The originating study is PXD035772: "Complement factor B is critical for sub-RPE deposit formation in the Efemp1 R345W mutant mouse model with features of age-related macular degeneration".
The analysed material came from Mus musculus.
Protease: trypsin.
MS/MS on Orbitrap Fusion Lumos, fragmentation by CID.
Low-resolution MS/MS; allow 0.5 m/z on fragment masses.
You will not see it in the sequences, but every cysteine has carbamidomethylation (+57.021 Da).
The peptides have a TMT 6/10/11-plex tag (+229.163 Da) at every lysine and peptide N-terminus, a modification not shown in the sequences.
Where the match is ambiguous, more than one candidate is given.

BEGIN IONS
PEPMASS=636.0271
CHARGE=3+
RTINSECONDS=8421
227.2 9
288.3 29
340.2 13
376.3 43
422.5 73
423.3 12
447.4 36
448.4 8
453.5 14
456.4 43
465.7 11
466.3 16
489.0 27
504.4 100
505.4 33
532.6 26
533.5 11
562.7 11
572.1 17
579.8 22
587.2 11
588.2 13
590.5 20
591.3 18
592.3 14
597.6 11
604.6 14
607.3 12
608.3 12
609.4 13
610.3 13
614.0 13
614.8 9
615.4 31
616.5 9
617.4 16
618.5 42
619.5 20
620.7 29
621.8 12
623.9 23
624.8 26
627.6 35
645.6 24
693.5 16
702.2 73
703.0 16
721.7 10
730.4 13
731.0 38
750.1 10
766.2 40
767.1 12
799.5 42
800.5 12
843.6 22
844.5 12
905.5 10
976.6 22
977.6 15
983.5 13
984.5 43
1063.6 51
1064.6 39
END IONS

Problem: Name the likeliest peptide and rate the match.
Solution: LVADNYASPELGAK (high, 99%)

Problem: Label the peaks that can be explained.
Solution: 504.4 -> y3 | 702.2 -> b11(2+) | 422.5 -> y6(2+) | 1063.6 -> b8 | 376.3 -> y1 | 766.2 -> b13(2+) | 1064.6 -> b8 iso1 | 447.4 -> y2 | 505.4 -> y3 iso1 | 489.0 -> b7(2+) | 532.6 -> b8(2+) | 645.6 -> b10(2+) | 843.6 -> y6 | 976.6 -> b7 | 617.4 -> y4 | 977.6 -> b7 iso1 | 730.4 -> b12(2+) | 844.5 -> y6 iso1 | 905.5 -> b6 | 448.4 -> y2 iso1

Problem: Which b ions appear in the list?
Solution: b6, b7, b8, b10, b11, b12 and b13.

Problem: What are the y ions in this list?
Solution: y1, y2, y3, y4 and y6.